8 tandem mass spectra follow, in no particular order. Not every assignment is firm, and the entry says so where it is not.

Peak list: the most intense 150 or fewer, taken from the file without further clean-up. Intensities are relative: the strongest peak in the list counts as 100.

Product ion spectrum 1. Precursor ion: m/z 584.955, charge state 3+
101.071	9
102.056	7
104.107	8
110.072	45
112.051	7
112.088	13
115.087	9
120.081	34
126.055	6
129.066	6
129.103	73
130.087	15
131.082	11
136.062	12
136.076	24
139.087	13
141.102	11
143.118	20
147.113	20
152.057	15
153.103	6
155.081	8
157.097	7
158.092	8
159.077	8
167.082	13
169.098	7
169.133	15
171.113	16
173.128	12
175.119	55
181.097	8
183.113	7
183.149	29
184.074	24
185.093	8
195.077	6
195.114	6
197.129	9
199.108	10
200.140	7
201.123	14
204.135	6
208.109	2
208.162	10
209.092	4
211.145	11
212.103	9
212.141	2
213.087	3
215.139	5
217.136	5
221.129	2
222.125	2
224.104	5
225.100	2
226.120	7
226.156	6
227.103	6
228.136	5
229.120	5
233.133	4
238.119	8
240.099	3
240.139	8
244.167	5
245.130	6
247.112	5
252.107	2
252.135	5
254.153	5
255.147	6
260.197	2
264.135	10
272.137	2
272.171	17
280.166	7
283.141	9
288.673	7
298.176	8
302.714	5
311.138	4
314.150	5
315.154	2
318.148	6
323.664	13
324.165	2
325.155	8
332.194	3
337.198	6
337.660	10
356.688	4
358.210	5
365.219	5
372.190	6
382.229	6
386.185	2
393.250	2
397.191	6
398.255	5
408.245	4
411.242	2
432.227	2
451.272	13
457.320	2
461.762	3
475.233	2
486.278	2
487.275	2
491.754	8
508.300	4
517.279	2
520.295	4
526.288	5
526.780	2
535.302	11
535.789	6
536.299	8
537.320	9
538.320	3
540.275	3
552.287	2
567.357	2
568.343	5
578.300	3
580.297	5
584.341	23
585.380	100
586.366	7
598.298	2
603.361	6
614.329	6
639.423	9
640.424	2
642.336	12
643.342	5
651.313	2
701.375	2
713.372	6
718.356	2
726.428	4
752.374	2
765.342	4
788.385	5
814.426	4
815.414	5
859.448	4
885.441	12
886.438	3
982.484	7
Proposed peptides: {"RRS(ph)PPPPPSGPPSTSR": "90%"}
PTMs: phosphorylation on S3
Share of listed intensity explained: 12%
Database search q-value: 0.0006
Identified fragments: y1 = 175.119, imm. R-NH3 = 112.088, y9 = 885.441, b5++ = 337.660, y1-NH3 = 158.092, y10++ = 491.754, y10 = 982.484, b5-H3PO4++ = 288.673, b6-H3PO4++ = 337.198, b3-H3PO4 = 382.229, y8 = 788.385, y12-NH3++ = 580.297, y11++ = 540.275, y9 13C = 886.438, precursor-H3PO4+++ = 552.287, b6++ = 386.185, y4-H2O = 432.227

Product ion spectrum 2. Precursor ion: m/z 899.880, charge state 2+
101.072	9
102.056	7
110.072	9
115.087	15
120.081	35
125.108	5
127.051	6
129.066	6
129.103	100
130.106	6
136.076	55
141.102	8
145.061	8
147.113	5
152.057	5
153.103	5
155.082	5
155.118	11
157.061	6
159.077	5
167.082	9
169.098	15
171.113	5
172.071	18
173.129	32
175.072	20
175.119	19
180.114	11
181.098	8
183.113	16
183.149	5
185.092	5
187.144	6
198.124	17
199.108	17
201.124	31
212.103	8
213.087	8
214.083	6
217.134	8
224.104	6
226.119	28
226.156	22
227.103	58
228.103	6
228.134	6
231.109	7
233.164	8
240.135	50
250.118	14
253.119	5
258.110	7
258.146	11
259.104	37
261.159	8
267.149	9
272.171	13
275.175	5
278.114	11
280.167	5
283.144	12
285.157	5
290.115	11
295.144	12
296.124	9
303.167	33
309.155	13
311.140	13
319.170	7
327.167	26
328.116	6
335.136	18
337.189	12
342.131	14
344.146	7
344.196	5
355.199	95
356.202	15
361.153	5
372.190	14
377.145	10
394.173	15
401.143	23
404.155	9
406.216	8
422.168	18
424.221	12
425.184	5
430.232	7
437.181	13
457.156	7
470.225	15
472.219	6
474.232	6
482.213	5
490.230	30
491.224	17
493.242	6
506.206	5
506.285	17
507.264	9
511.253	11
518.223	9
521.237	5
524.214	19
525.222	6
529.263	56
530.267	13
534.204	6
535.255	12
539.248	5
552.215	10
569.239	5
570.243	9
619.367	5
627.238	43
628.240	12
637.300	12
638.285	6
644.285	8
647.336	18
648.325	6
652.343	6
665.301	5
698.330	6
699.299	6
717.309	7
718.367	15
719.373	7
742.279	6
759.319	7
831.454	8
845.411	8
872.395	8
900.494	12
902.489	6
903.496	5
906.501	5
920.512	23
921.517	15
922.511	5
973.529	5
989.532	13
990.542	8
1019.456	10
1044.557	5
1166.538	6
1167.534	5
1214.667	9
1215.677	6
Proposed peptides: {"LSGNYFFLDDPEKSS(ph)": "65%", "LSGNYFFLDDPEKS(ph)S": "30%"}
The peaks do not settle the modification site.
Identified fragments for the leading candidate: internal-PEK = 355.199, y5-H3PO4 = 529.263, imm. Y = 136.076, b3-H2O = 240.135, y5 = 627.238, internal-SGN = 259.104, imm. F = 120.081, y3-H3PO4 = 303.167, a2 = 173.129, b2 = 201.124, y3 = 401.143, y2-H3PO4 = 175.072, internal-SGNY = 422.168, internal-GNY = 335.136, b2-H2O = 183.113, internal-DPEK = 470.225, internal-PEK 13C = 356.202, b4 = 372.190, internal-DPE = 342.131, y5-H3PO4 13C = 530.267, y5 13C = 628.240, internal-PEK-H2O = 337.189, b5 = 535.255, b3 = 258.146, y9-H3PO4 = 1019.456, b5-NH3 = 518.223, y8-H3PO4 = 872.395, y6-H3PO4 = 644.285, y7-H3PO4 = 759.319, internal-DDPE = 457.156, imm. E = 102.056, internal-LDD = 344.146, y10-H3PO4 = 1166.538, internal-DDP = 328.116, y6 = 742.279, y10-H3PO4 13C = 1167.534, internal-NYF = 425.184, a4 = 344.196, b6-NH3 = 665.301

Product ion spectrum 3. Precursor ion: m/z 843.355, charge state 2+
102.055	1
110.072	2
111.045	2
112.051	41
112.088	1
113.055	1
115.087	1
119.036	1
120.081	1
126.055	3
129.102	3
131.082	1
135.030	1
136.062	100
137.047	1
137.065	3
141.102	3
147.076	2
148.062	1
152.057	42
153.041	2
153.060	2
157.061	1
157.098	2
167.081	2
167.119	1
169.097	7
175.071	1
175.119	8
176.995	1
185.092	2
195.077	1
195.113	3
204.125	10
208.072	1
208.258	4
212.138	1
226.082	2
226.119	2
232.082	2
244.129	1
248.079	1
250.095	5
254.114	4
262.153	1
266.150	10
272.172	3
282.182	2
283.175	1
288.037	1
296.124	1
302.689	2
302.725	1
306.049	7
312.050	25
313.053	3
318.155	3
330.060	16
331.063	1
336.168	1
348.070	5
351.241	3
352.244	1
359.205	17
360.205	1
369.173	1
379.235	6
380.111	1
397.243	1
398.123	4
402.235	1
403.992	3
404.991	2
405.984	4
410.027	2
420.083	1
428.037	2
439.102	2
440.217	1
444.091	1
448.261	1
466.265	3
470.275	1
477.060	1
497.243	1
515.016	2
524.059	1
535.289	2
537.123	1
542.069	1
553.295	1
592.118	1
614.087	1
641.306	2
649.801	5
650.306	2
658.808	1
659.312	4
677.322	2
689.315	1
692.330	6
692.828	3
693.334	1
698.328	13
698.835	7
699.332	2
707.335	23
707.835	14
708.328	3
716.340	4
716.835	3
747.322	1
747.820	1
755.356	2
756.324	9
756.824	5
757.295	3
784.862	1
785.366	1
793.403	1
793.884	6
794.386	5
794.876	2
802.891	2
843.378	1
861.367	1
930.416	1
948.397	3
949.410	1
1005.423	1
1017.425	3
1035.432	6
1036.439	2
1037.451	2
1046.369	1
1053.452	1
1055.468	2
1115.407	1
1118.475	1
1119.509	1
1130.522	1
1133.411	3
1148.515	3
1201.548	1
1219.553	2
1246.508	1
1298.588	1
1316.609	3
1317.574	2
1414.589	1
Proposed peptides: {"SSPPALSSSDSGSS(ph)PSR": "60%", "SSPPALSSSDS(ph)GSSPSR": "15%", "SSPPALSSS(ph)DSGSSPSR": "10%", "SSPPALSSSDSGS(ph)SPSR": "5%"}
The peaks do not settle the modification site.
Identified fragments for the leading candidate: y15-H3PO4++ = 707.335, y3 = 359.205, y15-H3PO4++ 13C = 707.835, y15++ = 756.324, y1 = 175.119, y11-H3PO4 = 1035.432, y15++ 13C = 756.824, y7-H3PO4 = 659.312, b3-H2O = 254.114, y7 = 757.295, y14-H3PO4 = 1316.609, y10-H3PO4 = 948.397, y12-H3PO4 = 1148.515, y11 = 1133.411, y11-H3PO4 13C = 1036.439, b6-H2O = 535.289, b12-H2O = 1055.468, y13-H3PO4 = 1219.553, y11-H3PO4 13C2 = 1037.451, a2 = 147.076, y14-H3PO4++ = 658.808, y15-H2O++ 13C = 747.820, y9-H3PO4 = 861.367, y10 = 1046.369, y15-H2O++ = 747.322, imm. R-NH3 = 112.088, b4 = 369.173, b5 = 440.217, y14 = 1414.589, b2 = 175.071, y3 13C = 360.205, y2 = 262.153, a3 = 244.129, b6 = 553.295, b2-H2O = 157.061, y11-H2O = 1115.407, y12 = 1246.508

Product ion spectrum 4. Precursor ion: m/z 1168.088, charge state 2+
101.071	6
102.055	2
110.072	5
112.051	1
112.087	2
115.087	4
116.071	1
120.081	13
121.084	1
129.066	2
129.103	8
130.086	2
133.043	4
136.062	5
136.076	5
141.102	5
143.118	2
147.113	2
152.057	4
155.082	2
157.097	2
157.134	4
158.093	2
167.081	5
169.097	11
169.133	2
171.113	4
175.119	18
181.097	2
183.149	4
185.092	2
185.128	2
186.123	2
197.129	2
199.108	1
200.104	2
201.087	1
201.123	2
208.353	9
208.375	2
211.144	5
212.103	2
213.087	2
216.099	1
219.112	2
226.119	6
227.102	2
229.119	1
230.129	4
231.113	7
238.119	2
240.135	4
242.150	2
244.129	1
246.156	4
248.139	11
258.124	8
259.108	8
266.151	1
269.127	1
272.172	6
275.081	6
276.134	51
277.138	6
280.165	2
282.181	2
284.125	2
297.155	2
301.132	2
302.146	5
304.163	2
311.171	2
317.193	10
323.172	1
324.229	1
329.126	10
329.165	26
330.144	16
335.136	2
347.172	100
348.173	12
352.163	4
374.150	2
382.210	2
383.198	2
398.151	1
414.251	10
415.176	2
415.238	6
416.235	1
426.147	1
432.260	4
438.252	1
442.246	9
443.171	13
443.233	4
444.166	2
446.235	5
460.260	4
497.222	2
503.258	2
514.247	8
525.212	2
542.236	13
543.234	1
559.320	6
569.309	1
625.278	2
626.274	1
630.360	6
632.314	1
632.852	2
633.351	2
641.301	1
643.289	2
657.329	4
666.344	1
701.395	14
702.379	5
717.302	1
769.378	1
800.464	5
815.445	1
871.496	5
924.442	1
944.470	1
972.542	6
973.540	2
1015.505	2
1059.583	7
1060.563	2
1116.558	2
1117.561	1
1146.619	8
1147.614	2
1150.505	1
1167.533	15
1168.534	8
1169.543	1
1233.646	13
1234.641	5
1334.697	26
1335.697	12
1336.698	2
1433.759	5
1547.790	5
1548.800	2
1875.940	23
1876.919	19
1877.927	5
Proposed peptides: {"QFAIPAC(cam)NVTSSSTAVAALEAAR": "99%"}
PTMs: carbamidomethylation on C7
Share of listed intensity explained: 69%
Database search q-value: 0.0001
Identified fragments: b3 = 347.172, b2 = 276.134, y14 = 1334.697, b3-H2O = 329.165, y19 = 1875.940, y1 = 175.119, b3-NH3 = 330.144, y7 = 701.395, internal-PAC(cam)N = 443.171, imm. F = 120.081, internal-PAC(cam)NV = 542.236, y13 = 1233.646, b3 13C = 348.173, y14 13C = 1335.697, internal-PA = 169.097, a2 = 248.139, y3 = 317.193, internal-PAC(cam) = 329.126, b4-H2O = 442.246, b2-NH3 = 259.108, b2-H2O = 258.124, y12 = 1146.619, y11 = 1059.583, y10 = 972.542, internal-C(cam)N = 275.081, b2 13C = 277.138, y5 = 559.320, a1 = 101.071, y6 = 630.360, y4 = 446.235, y13 13C = 1234.641, y8 = 800.464, y9 = 871.496, internal-PA-CO = 141.102, y15 = 1433.759, internal-IP = 211.144, y16 = 1547.790, imm. C(cam) = 133.043, a4 = 432.260, internal-AV = 171.113, y2 = 246.156, internal-IP-CO = 183.149, internal-AI-CO = 157.134, b4-NH3 = 443.233, b4 = 460.260, y1-NH3 = 158.093, y16 13C = 1548.800, internal-VT = 201.123, internal-FA = 219.112, internal-AIP = 282.181, internal-C(cam)NV = 374.150, internal-PAC(cam)NVT = 643.289, y14 13C2 = 1336.698, y12 13C = 1147.614, internal-AVA = 242.150, imm. E = 102.055, imm. R-NH3 = 112.087, internal-AI = 185.128, internal-AV-CO = 143.118, y10 13C = 973.540, internal-EA = 201.087, imm. F 13C = 121.084

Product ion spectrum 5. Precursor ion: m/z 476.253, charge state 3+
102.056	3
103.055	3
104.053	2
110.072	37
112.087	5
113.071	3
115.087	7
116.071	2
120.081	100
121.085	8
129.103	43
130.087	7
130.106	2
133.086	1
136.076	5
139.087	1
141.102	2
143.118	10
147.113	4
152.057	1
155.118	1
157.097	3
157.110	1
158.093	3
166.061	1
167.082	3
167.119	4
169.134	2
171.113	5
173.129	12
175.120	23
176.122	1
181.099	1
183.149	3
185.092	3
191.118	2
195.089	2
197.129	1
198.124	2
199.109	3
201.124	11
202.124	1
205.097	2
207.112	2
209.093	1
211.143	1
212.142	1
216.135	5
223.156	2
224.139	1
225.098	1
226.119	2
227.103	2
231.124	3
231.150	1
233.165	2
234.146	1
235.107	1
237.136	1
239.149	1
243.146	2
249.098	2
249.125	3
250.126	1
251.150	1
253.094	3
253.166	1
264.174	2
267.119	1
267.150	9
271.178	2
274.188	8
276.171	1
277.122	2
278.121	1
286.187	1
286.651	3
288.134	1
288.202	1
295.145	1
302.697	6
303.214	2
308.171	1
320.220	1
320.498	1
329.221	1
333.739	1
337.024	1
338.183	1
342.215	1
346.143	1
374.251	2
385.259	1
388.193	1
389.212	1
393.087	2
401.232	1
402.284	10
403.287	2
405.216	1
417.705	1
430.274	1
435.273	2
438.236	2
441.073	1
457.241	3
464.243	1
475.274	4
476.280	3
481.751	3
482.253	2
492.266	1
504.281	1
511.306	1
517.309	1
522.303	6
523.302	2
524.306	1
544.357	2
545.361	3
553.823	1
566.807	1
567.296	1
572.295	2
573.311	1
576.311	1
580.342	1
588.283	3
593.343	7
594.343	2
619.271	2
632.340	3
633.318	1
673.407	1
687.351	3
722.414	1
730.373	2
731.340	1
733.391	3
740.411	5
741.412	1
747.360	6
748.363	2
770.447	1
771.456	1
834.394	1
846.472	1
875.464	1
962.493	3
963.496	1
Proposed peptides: {"NKVDMVFASFIR": "99%"}
PTMs: none
Share of listed intensity explained: 35%
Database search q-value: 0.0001
Identified fragments: imm. F = 120.081, y1 = 175.120, imm. F 13C = 121.085, y5 = 593.343, y4 = 522.303, y6 = 740.411, imm. R-NH3 = 112.087, y1-NH3 = 158.093, b5 = 588.283, b4 = 457.241, b2-H2O++ = 113.071, b6 = 687.351, imm. M = 104.053, y5 13C = 594.343, y3 = 435.273, y2-NH3 = 271.178, b2 = 243.146, b2-NH3 = 226.119, y4 13C = 523.302, y1-H2O = 157.110, y2 = 288.202, y6 13C = 741.412, y1 13C = 176.122, internal-VDM = 346.143, b3 = 342.215, y4 13C2 = 524.306, internal-VFAS = 405.216, y5-NH3 = 576.311

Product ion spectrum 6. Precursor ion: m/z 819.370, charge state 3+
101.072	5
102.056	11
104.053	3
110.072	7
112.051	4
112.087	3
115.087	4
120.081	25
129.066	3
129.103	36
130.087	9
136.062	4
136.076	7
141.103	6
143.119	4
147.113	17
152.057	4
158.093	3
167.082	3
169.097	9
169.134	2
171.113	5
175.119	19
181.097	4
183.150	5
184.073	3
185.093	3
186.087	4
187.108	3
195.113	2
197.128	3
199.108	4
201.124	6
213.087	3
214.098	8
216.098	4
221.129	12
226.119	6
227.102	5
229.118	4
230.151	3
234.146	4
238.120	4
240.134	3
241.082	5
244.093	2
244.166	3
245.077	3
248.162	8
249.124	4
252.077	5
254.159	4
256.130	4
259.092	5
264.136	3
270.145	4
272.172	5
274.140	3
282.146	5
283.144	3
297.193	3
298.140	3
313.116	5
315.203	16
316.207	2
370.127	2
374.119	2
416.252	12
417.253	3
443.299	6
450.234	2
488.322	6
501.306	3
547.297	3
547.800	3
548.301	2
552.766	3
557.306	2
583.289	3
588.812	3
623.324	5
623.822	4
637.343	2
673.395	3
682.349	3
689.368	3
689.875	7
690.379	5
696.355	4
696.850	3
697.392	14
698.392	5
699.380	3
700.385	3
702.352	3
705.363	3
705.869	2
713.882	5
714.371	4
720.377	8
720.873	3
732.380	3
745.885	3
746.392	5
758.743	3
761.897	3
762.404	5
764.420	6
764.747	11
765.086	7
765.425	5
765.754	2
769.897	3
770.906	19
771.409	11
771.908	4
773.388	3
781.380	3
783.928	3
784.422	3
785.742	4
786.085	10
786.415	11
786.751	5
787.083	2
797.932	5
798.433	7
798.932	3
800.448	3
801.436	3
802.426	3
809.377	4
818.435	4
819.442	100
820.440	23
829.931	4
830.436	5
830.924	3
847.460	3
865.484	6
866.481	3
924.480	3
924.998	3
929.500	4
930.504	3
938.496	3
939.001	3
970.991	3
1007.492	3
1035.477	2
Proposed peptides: {"KSSVVIS(ph)DEEDEEEEEVKPAK": "80%", "KSS(ph)VVISDEEDEEEEEVKPAK": "5%", "something unlisted": "15%"}
The peaks do not settle the modification site.
Identified fragments for the leading candidate: y1-H2O = 129.103, y1 = 147.113, y3 = 315.203, imm. E = 102.056, y1-NH3 = 130.087, b8-H3PO4 = 798.433, y4 = 443.299, y2-NH3 = 201.124, b2-NH3 = 199.108, y8 = 929.500, b5 = 501.306, y3-H2O = 297.193, y7 = 800.448, y8 13C = 930.504, b7 = 781.380, y3 13C = 316.207

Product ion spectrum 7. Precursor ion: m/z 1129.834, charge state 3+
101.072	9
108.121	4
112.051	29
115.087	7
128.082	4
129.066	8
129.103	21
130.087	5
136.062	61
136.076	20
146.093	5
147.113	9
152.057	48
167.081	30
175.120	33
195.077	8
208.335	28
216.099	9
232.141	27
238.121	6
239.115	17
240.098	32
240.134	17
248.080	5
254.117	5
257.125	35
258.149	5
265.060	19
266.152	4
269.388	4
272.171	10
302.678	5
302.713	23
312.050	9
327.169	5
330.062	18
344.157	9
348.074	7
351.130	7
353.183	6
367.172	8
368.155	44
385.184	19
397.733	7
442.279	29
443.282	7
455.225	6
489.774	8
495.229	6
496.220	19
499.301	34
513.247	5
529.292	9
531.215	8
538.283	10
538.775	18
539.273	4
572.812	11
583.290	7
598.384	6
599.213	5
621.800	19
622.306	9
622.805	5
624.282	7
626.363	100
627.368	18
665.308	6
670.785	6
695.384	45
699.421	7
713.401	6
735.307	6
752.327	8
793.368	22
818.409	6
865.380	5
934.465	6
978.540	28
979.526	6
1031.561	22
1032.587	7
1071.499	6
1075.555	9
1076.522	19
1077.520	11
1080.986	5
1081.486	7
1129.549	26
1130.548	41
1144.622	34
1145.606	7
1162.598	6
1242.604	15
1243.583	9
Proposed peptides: {"GSISQQMQQQQQQQQQYPS(ph)PSVS(ph)PSPLGR": "90%"}
PTMs: phosphorylation on S19 and phosphorylation on S23
Share of listed intensity explained: 36%
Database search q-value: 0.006
Identified fragments: y6 = 626.363, y7-H3PO4 = 695.384, y1 = 175.120, y4 = 442.279, y10-H3PO4 = 978.540, y2 = 232.141, y7 = 793.368, imm. Y = 136.076, y12-H3PO4++ = 621.800, y10 = 1076.522, internal-QQQ = 385.184, y6 13C = 627.368, b3-H2O = 240.134, y12-H3PO4 = 1242.604, y10 13C = 1077.520, imm. Q = 101.072, internal-SQQ = 344.157, y12-H3PO4++ 13C = 622.306, y10-H3PO4++ = 489.774, y13++ = 752.327, y4 13C = 443.282, y8-H3PO4++ = 397.733, b6-H2O = 583.290, y12++ = 670.785, b5-H2O = 455.225, b3 = 258.149, y12-H3PO4++ 13C2 = 622.805, b4-H2O = 327.169, internal-QQQQ = 513.247

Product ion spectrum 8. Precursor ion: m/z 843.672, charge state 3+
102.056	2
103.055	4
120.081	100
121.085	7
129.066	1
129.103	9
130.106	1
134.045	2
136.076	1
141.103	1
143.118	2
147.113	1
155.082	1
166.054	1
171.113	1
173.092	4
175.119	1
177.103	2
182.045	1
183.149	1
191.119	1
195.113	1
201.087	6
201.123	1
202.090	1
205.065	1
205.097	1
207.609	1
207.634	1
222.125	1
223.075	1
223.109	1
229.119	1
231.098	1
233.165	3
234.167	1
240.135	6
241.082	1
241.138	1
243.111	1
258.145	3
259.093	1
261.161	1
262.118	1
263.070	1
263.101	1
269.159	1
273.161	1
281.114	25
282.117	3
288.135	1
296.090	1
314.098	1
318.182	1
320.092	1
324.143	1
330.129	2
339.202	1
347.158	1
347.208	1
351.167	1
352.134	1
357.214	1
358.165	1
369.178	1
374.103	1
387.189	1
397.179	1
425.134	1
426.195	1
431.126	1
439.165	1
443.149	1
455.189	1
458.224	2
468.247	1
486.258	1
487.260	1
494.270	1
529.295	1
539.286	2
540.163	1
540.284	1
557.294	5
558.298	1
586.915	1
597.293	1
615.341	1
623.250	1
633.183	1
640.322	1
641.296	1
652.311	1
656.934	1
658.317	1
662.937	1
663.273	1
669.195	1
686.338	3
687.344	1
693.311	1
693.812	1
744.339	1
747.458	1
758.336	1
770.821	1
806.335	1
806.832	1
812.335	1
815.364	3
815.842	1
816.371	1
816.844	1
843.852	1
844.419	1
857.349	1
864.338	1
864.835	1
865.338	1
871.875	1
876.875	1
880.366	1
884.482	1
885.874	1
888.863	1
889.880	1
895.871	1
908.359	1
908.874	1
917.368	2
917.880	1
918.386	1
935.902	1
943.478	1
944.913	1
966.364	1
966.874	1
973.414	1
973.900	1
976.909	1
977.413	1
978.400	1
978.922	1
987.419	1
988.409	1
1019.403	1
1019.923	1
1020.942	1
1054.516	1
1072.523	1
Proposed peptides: {"AEEKVEEKEES(ph)DEDM(ox)GFGLFD": "99%"}
PTMs: phosphorylation on S11 and oxidation on M15
Share of listed intensity explained: 78%
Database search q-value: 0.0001
Identified fragments: imm. F = 120.081, y2 = 281.114, imm. F 13C = 121.085, internal-EK-H2O = 240.135, b2 = 201.087, b5 = 557.294, a2 = 173.092, y2 13C = 282.117, internal-LF-CO = 233.165, b6 = 686.338, internal-EK = 258.145, internal-GL-CO = 143.118, b3 = 330.129, y1 = 134.045, b4 = 458.224, b5-H2O = 539.286, imm. E = 102.056, internal-GF-CO = 177.103, y8 = 917.368, internal-FGL = 318.182, internal-GF = 205.097, internal-LF = 261.161, b14++ = 864.338, internal-GL = 171.113, internal-GFG = 262.118, internal-DM(ox) = 263.070, internal-M(ox)G = 205.065, b14++ 13C = 864.835, b5 13C = 558.298, b6 13C = 687.344, internal-EKV = 357.214, internal-M(ox)GF = 352.134, internal-DM(ox)G = 320.092, internal-EEKV = 486.258, b18-H3PO4++ = 1019.403, internal-EK-H2O 13C = 241.138, b8 = 943.478, internal-EE = 259.093, b12-H3PO4++ = 693.311, internal-EE-H2O = 241.082, internal-VE = 229.119, internal-EEK-H2O = 369.178, y2-H2O = 263.101, b12-H3PO4++ 13C = 693.812, b9 = 1072.523, b9-H2O = 1054.516, b14++ 13C2 = 865.338, b16++ 13C = 966.874, b15-H3PO4++ = 888.863, b2 13C = 202.090, internal-EKV-H2O = 339.202, internal-EEK = 387.189, internal-VE-CO = 201.123, b16++ = 966.364, a5 = 529.295, internal-EEKV 13C = 487.260, internal-EE-CO = 231.098, internal-LF-CO 13C = 234.167

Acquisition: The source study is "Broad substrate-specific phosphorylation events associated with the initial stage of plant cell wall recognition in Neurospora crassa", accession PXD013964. Origin (species): Neurospora crassa. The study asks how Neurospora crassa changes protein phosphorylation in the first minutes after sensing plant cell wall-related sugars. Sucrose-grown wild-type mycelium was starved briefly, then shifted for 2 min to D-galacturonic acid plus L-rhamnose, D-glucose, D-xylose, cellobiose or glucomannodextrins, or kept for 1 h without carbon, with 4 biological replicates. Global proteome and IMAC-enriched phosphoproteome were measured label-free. Enzymatic digestion was performed using trypsin. The experiment used Q Exactive as its mass spectrometer.